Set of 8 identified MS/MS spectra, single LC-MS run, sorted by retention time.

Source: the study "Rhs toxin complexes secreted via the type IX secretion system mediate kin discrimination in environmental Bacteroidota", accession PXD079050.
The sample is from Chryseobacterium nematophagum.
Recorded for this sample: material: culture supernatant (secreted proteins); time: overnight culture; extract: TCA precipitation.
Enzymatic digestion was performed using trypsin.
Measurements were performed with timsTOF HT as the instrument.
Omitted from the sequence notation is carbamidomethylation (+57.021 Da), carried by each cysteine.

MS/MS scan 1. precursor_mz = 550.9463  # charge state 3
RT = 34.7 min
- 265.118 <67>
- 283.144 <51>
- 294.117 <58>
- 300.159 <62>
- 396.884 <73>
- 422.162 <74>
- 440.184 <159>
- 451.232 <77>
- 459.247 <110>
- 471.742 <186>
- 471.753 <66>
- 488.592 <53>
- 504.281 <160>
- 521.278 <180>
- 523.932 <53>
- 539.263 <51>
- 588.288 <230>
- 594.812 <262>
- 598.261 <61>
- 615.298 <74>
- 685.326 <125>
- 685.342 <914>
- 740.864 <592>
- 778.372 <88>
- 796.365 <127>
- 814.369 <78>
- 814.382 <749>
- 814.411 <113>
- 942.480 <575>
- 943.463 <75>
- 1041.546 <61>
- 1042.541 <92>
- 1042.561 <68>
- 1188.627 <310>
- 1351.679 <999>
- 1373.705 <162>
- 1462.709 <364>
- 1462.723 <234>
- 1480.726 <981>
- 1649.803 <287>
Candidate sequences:
1. GLEYFVKEPEHFR 0.99
Fragment matches:
- 265.118 <67> [unknown]
- 283.144 <51> [unknown]
- 294.117 <58> [unknown]
- 300.159 <62> [b3]
- 396.884 <73> [unknown]
- 422.162 <74> [unknown]
- 440.184 <159> [EYF internal]
- 451.232 <77> [y10^3]
- 459.247 <110> [y3]
- 471.742 <186> [y7^2]
- 471.753 <66> [unknown]
- 488.592 <53> [unknown]
- 504.281 <160> [FVKE internal]
- 521.278 <180> [y8^2]
- 523.932 <53> [unknown]
- 539.263 <51> [unknown]
- 588.288 <230> [y4]
- 594.812 <262> [y9^2]
- 598.261 <61> [unknown]
- 615.298 <74> [unknown]
- 685.326 <125> [unknown]
- 685.342 <914> [y5]
- 740.864 <592> [y11^2]
- 778.372 <88> [unknown]
- 796.365 <127> [unknown]
- 814.369 <78> [unknown]
- 814.382 <749> [y6]
- 814.411 <113> [unknown]
- 942.480 <575> [y7]
- 943.463 <75> [unknown]
- 1041.546 <61> [y8]
- 1042.541 <92> [unknown]
- 1042.561 <68> [unknown]
- 1188.627 <310> [y9]
- 1351.679 <999> [y10]
- 1373.705 <162> [unknown]
- 1462.709 <364> [y11-18]
- 1462.723 <234> [unknown]
- 1480.726 <981> [y11]
- 1649.803 <287> [unknown]

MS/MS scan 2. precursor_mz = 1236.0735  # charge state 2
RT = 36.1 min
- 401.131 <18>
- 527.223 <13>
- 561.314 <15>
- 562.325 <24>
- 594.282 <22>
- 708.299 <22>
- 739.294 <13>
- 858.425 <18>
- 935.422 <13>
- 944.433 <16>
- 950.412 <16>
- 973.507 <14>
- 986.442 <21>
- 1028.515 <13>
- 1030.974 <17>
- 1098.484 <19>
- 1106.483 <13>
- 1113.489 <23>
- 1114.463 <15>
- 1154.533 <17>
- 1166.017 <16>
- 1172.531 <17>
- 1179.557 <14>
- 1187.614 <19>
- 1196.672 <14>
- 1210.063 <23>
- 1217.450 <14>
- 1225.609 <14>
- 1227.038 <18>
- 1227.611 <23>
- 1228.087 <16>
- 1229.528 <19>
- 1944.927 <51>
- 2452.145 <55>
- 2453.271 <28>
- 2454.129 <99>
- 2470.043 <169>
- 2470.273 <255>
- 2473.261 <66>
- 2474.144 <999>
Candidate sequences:
1. FTYDTETKEMTVNYADNTSLK 0.90
Fragment matches:
- 401.131 <18> [unknown]
- 527.223 <13> [b4]
- 561.314 <15> [unknown]
- 562.325 <24> [y5]
- 594.282 <22> [unknown]
- 708.299 <22> [unknown]
- 739.294 <13> [b6-18]
- 858.425 <18> [unknown]
- 935.422 <13> [unknown]
- 944.433 <16> [unknown]
- 950.412 <16> [unknown]
- 973.507 <14> [unknown]
- 986.442 <21> [b8]
- 1028.515 <13> [unknown]
- 1030.974 <17> [unknown]
- 1098.484 <19> [b9-17]
- 1106.483 <13> [b19^2]
- 1113.489 <23> [unknown]
- 1114.463 <15> [unknown]
- 1154.533 <17> [unknown]
- 1166.017 <16> [unknown]
- 1172.531 <17> [unknown]
- 1179.557 <14> [unknown]
- 1187.614 <19> [unknown]
- 1196.672 <14> [unknown]
- 1210.063 <23> [unknown]
- 1217.450 <14> [unknown]
- 1225.609 <14> [y11]
- 1227.038 <18> [unknown]
- 1227.611 <23> [unknown]
- 1228.087 <16> [unknown]
- 1229.528 <19> [b10-17]
- 1944.927 <51> [y17]
- 2452.145 <55> [unknown]
- 2453.271 <28> [unknown]
- 2454.129 <99> [unknown]
- 2470.043 <169> [unknown]
- 2470.273 <255> [unknown]
- 2473.261 <66> [unknown]
- 2474.144 <999> [unknown]

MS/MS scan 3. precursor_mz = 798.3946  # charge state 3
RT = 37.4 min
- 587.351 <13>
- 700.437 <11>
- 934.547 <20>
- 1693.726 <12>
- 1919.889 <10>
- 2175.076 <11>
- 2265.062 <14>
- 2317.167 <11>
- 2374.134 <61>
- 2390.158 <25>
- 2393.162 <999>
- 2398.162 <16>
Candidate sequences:
1. KAADYYDEAFGNNPHILTPTR 0.90
Fragment matches:
- 587.351 <13> [y5]
- 700.437 <11> [y6]
- 934.547 <20> [y8]
- 1693.726 <12> [b15]
- 1919.889 <10> [b17]
- 2175.076 <11> [unknown]
- 2265.062 <14> [y20]
- 2317.167 <11> [unknown]
- 2374.134 <61> [unknown]
- 2390.158 <25> [unknown]
- 2393.162 <999> [parent]
- 2398.162 <16> [unknown]

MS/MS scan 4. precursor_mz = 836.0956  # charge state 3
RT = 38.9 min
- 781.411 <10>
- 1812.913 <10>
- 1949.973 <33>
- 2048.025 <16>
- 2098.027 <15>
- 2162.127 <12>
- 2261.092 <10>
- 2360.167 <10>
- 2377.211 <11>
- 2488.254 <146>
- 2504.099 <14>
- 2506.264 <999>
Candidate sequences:
1. ENTLVHQSFIKDANQSVADYVK 0.90
Fragment matches:
- 781.411 <10> [y7]
- 1812.913 <10> [unknown]
- 1949.973 <33> [y17]
- 2048.025 <16> [unknown]
- 2098.027 <15> [b19]
- 2162.127 <12> [y19]
- 2261.092 <10> [b20]
- 2360.167 <10> [b21]
- 2377.211 <11> [y21]
- 2488.254 <146> [unknown]
- 2504.099 <14> [unknown]
- 2506.264 <999> [parent]

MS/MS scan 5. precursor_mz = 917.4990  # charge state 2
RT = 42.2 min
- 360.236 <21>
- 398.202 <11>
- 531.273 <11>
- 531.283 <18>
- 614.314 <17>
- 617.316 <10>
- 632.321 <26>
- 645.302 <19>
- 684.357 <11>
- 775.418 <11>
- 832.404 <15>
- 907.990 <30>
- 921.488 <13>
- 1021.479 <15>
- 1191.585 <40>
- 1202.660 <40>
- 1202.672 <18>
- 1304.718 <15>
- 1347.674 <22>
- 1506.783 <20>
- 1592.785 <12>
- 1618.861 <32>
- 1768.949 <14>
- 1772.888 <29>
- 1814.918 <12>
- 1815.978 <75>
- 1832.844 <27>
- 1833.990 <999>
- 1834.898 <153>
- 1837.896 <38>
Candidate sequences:
1. SKLSDTPAIFWLDKGR 0.90
Fragment matches:
- 360.236 <21> [y3]
- 398.202 <11> [unknown]
- 531.273 <11> [b5]
- 531.283 <18> [unknown]
- 614.314 <17> [b6-18]
- 617.316 <10> [unknown]
- 632.321 <26> [b6]
- 645.302 <19> [unknown]
- 684.357 <11> [unknown]
- 775.418 <11> [unknown]
- 832.404 <15> [unknown]
- 907.990 <30> [unknown]
- 921.488 <13> [y7]
- 1021.479 <15> [unknown]
- 1191.585 <40> [unknown]
- 1202.660 <40> [unknown]
- 1202.672 <18> [y10]
- 1304.718 <15> [unknown]
- 1347.674 <22> [unknown]
- 1506.783 <20> [unknown]
- 1592.785 <12> [unknown]
- 1618.861 <32> [y14]
- 1768.949 <14> [unknown]
- 1772.888 <29> [unknown]
- 1814.918 <12> [unknown]
- 1815.978 <75> [unknown]
- 1832.844 <27> [unknown]
- 1833.990 <999> [parent]
- 1834.898 <153> [unknown]
- 1837.896 <38> [unknown]

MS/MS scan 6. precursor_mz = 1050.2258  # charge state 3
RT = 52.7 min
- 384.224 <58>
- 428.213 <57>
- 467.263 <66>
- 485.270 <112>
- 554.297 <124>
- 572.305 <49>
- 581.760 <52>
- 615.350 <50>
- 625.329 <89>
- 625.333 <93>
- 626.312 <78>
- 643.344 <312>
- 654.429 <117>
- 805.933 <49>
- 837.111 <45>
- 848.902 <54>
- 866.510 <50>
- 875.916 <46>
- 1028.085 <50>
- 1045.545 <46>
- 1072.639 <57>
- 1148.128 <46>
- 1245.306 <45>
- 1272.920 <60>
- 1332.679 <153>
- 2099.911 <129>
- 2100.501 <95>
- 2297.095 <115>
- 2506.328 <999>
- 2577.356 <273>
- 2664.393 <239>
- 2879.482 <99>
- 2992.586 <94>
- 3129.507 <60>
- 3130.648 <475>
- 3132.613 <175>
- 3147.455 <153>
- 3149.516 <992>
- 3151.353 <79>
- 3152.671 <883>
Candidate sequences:
1. VGINTSAPDATLDIVANTADNTKPDGLLVPR 0.90
Fragment matches:
- 384.224 <58> [b4]
- 428.213 <57> [unknown]
- 467.263 <66> [b5-18]
- 485.270 <112> [b5]
- 554.297 <124> [b6-18]
- 572.305 <49> [b6]
- 581.760 <52> [unknown]
- 615.350 <50> [a7]
- 625.329 <89> [b7-18]
- 625.333 <93> [unknown]
- 626.312 <78> [b7-17]
- 643.344 <312> [b7]
- 654.429 <117> [y6]
- 805.933 <49> [y15^2]
- 837.111 <45> [unknown]
- 848.902 <54> [unknown]
- 866.510 <50> [y8]
- 875.916 <46> [unknown]
- 1028.085 <50> [unknown]
- 1045.545 <46> [unknown]
- 1072.639 <57> [unknown]
- 1148.128 <46> [unknown]
- 1245.306 <45> [unknown]
- 1272.920 <60> [unknown]
- 1332.679 <153> [y26^2]
- 2099.911 <129> [unknown]
- 2100.501 <95> [unknown]
- 2297.095 <115> [unknown]
- 2506.328 <999> [y24]
- 2577.356 <273> [y25]
- 2664.393 <239> [y26]
- 2879.482 <99> [y28]
- 2992.586 <94> [y29]
- 3129.507 <60> [unknown]
- 3130.648 <475> [unknown]
- 3132.613 <175> [unknown]
- 3147.455 <153> [unknown]
- 3149.516 <992> [unknown]
- 3151.353 <79> [unknown]
- 3152.671 <883> [unknown]

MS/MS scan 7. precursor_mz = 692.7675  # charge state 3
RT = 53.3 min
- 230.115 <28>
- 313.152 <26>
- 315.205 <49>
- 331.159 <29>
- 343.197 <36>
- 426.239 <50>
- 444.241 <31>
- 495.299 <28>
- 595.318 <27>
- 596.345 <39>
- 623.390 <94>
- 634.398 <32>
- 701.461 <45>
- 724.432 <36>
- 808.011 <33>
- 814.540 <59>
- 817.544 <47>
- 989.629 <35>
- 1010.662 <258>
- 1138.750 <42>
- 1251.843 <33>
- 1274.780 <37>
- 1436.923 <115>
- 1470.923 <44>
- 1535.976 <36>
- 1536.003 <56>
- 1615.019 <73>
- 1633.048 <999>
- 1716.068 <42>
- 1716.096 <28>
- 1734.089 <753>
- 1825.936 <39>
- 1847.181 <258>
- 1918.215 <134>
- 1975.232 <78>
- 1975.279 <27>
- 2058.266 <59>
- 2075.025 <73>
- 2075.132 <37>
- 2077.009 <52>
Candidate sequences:
1. TGAITPVANLKPVLLAGTIVK 0.99
Fragment matches:
- 230.115 <28> [b3]
- 313.152 <26> [unknown]
- 315.205 <49> [a4]
- 331.159 <29> [unknown]
- 343.197 <36> [b4]
- 426.239 <50> [b5-18]
- 444.241 <31> [b5]
- 495.299 <28> [unknown]
- 595.318 <27> [unknown]
- 596.345 <39> [unknown]
- 623.390 <94> [PVANLK internal]
- 634.398 <32> [unknown]
- 701.461 <45> [y7]
- 724.432 <36> [unknown]
- 808.011 <33> [y16-18^2]
- 814.540 <59> [y8]
- 817.544 <47> [unknown]
- 989.629 <35> [unknown]
- 1010.662 <258> [y10]
- 1138.750 <42> [y11]
- 1251.843 <33> [y12]
- 1274.780 <37> [unknown]
- 1436.923 <115> [y14]
- 1470.923 <44> [b15-18]
- 1535.976 <36> [y15]
- 1536.003 <56> [unknown]
- 1615.019 <73> [y16-18]
- 1633.048 <999> [y16]
- 1716.068 <42> [y17-18]
- 1716.096 <28> [unknown]
- 1734.089 <753> [y17]
- 1825.936 <39> [unknown]
- 1847.181 <258> [y18]
- 1918.215 <134> [y19]
- 1975.232 <78> [y20]
- 1975.279 <27> [unknown]
- 2058.266 <59> [unknown]
- 2075.025 <73> [unknown]
- 2075.132 <37> [unknown]
- 2077.009 <52> [unknown]

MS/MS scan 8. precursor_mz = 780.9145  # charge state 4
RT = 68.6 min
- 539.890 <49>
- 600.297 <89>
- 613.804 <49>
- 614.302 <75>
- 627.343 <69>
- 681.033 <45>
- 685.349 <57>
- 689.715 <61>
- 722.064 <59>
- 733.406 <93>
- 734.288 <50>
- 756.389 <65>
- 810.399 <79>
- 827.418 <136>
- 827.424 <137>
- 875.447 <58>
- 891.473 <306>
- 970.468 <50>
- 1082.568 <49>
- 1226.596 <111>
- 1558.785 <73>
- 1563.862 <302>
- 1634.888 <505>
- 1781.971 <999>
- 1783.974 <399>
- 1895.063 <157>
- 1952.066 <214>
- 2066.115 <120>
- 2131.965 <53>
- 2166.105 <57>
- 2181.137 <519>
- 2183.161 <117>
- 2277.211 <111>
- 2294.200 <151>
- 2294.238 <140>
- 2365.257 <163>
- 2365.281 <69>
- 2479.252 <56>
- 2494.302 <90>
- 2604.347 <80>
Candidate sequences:
1. NISLAQEAIDNGIFAVMIRPDYVSDIKK 0.90
Fragment matches:
- 539.890 <49> [unknown]
- 600.297 <89> [unknown]
- 613.804 <49> [unknown]
- 614.302 <75> [unknown]
- 627.343 <69> [b6]
- 681.033 <45> [unknown]
- 685.349 <57> [unknown]
- 689.715 <61> [unknown]
- 722.064 <59> [unknown]
- 733.406 <93> [unknown]
- 734.288 <50> [unknown]
- 756.389 <65> [b7]
- 810.399 <79> [b8-17]
- 827.418 <136> [unknown]
- 827.424 <137> [b8]
- 875.447 <58> [unknown]
- 891.473 <306> [y15^2]
- 970.468 <50> [unknown]
- 1082.568 <49> [y19-17^2]
- 1226.596 <111> [b12]
- 1558.785 <73> [unknown]
- 1563.862 <302> [y13]
- 1634.888 <505> [y14]
- 1781.971 <999> [y15]
- 1783.974 <399> [unknown]
- 1895.063 <157> [y16]
- 1952.066 <214> [y17]
- 2066.115 <120> [y18]
- 2131.965 <53> [unknown]
- 2166.105 <57> [unknown]
- 2181.137 <519> [y19]
- 2183.161 <117> [unknown]
- 2277.211 <111> [y20-17]
- 2294.200 <151> [unknown]
- 2294.238 <140> [y20]
- 2365.257 <163> [y21]
- 2365.281 <69> [unknown]
- 2479.252 <56> [unknown]
- 2494.302 <90> [y22]
- 2604.347 <80> [y23-18]